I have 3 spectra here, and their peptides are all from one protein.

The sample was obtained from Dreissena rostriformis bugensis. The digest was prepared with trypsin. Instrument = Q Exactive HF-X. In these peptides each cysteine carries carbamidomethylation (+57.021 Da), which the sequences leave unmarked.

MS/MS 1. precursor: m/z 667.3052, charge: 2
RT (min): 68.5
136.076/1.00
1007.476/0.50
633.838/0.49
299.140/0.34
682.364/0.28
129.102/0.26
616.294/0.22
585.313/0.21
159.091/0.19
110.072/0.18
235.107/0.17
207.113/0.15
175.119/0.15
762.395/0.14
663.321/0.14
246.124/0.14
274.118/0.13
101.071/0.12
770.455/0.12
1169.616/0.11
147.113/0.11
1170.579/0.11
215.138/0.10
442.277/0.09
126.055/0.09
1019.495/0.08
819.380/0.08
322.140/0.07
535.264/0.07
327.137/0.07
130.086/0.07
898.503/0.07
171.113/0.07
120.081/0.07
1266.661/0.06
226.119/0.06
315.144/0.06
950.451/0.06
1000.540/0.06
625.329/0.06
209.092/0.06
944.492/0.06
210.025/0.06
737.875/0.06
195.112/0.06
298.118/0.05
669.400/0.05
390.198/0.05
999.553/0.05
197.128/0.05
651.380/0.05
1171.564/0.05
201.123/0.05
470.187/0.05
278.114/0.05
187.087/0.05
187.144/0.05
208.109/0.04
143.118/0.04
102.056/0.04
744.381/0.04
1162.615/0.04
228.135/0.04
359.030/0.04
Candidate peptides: {"YYGGMVQTMQR": "99%"}
Peak annotations: 175.119: y1, 535.264: y4, 663.321: y5, 762.395: y6, 950.451: y8, 1007.476: y9, 327.137: b2, 744.381: y6-H2O, 299.140: a2, 278.114: int. YGG, 101.071: imm Q, 136.076: imm Y

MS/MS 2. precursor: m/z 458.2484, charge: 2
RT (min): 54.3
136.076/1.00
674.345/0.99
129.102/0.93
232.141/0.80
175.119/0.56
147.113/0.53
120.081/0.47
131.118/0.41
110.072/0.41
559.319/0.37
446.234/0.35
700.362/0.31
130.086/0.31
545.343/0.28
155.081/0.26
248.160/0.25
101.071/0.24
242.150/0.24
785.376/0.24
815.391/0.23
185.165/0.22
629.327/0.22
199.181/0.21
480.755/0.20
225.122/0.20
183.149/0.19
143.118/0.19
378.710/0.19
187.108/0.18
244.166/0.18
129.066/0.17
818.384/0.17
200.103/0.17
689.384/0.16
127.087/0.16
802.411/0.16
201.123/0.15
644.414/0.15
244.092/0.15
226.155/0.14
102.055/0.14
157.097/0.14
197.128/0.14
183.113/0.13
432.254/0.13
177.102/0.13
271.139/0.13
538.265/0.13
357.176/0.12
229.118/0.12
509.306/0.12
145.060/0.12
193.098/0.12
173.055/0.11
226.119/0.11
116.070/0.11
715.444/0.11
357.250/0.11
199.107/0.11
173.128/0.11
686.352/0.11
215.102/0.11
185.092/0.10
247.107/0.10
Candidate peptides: {"LQDIVDGR": "99%"}
Peak annotations: 175.119: y1, 232.141: y2, 446.234: y4, 559.319: y5, 674.345: y6, 802.411: y7, 242.150: b2, 357.176: b3, 785.376: y7-NH3, 225.122: b2-NH3, 101.071: imm Q

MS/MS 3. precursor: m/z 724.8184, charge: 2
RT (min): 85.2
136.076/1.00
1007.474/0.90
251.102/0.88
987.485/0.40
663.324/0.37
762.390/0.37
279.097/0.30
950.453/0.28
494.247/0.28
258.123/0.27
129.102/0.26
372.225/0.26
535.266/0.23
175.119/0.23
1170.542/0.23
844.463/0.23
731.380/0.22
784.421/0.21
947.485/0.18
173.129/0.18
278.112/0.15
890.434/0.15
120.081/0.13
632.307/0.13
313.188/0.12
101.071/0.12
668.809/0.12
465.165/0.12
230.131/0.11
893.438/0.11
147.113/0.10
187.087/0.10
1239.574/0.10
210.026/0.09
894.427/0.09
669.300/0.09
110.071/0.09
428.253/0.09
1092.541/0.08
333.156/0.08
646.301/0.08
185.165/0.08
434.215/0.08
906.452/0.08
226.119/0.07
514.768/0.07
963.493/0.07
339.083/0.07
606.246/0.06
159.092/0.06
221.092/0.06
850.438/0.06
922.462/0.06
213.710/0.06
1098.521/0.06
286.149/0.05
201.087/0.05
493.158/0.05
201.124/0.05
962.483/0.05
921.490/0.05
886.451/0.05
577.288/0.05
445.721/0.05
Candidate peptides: {"DYYGGMVQTMQR": "99%"}
Peak annotations: 175.119: y1, 434.215: y3, 535.266: y4, 663.324: y5, 762.390: y6, 893.438: y7, 950.453: y8, 1007.474: y9, 1170.542: y10, 279.097: b2, 286.149: y2-NH3, 646.301: y5-NH3, 251.102: a2, 221.092: int. YG, 278.112: int. YGG, 101.071: imm Q, 136.076: imm Y

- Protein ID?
  Counting factor associated protein D (DPMN_137614, A0A9D4JHU1, Dreissena polymorpha).

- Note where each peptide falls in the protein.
  DYYGGMVQTMQR (72-83), YYGGMVQTMQR (73-83), LQDIVDGR (137-144).

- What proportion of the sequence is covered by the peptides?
  The protein has 553 residues and they cover 20 of them (4%).